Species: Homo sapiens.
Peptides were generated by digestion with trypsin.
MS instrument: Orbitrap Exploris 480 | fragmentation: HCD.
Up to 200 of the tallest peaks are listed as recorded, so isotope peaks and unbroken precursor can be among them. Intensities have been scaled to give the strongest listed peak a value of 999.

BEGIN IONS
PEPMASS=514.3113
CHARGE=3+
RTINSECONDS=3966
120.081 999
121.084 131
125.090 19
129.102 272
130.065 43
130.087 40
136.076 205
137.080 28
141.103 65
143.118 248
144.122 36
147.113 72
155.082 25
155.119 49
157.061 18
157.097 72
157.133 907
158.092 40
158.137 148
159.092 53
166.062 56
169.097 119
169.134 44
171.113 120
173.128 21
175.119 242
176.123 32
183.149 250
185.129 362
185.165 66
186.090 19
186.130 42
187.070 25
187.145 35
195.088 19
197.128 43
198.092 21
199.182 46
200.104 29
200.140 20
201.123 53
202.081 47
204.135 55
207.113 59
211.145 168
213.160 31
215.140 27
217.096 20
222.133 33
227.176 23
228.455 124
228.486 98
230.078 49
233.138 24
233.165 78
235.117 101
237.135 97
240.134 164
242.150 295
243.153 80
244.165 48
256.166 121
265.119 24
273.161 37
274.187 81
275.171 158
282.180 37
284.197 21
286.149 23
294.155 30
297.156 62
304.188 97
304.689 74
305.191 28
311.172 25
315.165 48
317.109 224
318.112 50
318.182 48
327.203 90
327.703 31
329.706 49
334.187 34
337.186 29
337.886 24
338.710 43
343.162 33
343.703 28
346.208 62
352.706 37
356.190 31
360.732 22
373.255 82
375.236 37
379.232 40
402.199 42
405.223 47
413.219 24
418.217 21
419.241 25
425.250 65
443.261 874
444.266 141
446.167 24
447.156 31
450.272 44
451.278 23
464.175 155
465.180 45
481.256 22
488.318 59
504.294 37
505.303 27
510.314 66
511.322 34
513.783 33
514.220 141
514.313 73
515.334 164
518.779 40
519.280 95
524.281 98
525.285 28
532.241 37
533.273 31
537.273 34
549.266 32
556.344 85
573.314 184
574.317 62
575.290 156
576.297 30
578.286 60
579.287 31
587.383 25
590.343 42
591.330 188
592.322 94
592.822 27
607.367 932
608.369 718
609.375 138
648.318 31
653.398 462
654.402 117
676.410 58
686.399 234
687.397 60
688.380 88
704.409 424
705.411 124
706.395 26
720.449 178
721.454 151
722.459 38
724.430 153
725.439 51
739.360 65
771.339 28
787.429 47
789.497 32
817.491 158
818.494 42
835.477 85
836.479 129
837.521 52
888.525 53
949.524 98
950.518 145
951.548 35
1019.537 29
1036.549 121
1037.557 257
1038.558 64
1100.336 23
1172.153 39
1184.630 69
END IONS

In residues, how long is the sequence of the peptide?
16 amino acid residues.

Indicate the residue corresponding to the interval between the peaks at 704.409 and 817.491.
Difference 113.082, in line with leucine or isoleucine (L/I) (residue mass 113.084).

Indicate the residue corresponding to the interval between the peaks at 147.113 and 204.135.
Gap: 57.022 | Match: glycine (G) | Residue mass: 57.021

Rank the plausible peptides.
{"VHGPLSLLAPLPAAGK": "99%"}

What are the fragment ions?
443.26 → y5
653.40 → y7
704.41 → b7
129.10 → y1-H2O
686.40 → b7-H2O
591.33 → b6
573.31 → b6-H2O
240.13 → int. PAA
817.49 → b8
275.17 → y3
724.43 → y8
444.27 → y5 13C
705.41 → b7 13C
654.40 → y7 13C
237.14 → b2
327.20 → y7^2
556.34 → y6
514.31 → precursor^3
147.11 → y1
510.31 → y11-H2O^2
346.21 → y4
297.16 → int. PAAG
574.32 → b6-H2O 13C
687.40 → b7-H2O 13C
676.41 → a7
204.14 → y2
888.53 → b9
837.52 → y9
725.44 → y8 13C
405.22 → int. HGPL
450.27 → int. PLPAA
818.49 → b8 13C
379.23 → int. APLP
130.09 → y1-NH3
282.18 → int. LAP
504.29 → b5
352.71 → b7^2
222.13 → y5^2
789.50 → a8
327.70 → y7^2 13C
294.16 → b3
200.10 → int. AAG
343.70 → b7-H2O^2
451.28 → int. PLPAA 13C
Likely co-fragmented peptide: ALGLFSNDIPHVVR, charge 3, m/z 513.29; its peaks: y1 175.12, b2 185.13, b3 242.15, y2 274.19, y3 373.26, y5 607.37, y6 720.45, y7 835.48, y8 949.52, y9 1036.55